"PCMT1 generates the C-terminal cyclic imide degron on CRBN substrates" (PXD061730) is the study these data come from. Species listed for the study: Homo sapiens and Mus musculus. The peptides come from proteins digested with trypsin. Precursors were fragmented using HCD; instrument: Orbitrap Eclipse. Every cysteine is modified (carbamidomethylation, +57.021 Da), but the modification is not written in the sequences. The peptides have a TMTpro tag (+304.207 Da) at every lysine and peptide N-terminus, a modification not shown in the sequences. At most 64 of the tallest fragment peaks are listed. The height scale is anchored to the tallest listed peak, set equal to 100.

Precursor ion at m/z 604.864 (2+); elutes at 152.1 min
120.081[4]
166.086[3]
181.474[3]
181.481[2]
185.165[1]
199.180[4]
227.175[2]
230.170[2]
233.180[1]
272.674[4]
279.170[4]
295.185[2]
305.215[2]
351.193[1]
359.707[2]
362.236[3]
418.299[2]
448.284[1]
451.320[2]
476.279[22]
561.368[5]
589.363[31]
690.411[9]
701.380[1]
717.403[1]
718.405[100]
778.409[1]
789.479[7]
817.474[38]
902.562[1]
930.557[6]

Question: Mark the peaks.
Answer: 120.081 immonium F; 166.086 y1; 199.180 internal LL-CO; 227.175 internal LL; 279.170 y2; 305.215 cleaved tag; 362.236 b1; 448.284 a2; 476.279 b2; 561.368 a3; 589.363 b3; 690.411 a4; 701.380 b4-NH3; 718.405 b4; 789.479 a5; 817.474 b5; 902.562 a6; 930.557 b6

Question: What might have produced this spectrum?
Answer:
#1 GNLEVLLF (confident)

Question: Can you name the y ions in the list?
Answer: y1 and y2.

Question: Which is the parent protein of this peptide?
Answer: Spectrin beta chain, erythrocytic (SPTB, P11277, Homo sapiens), residues 360 to 367 (shared; other genes: 7).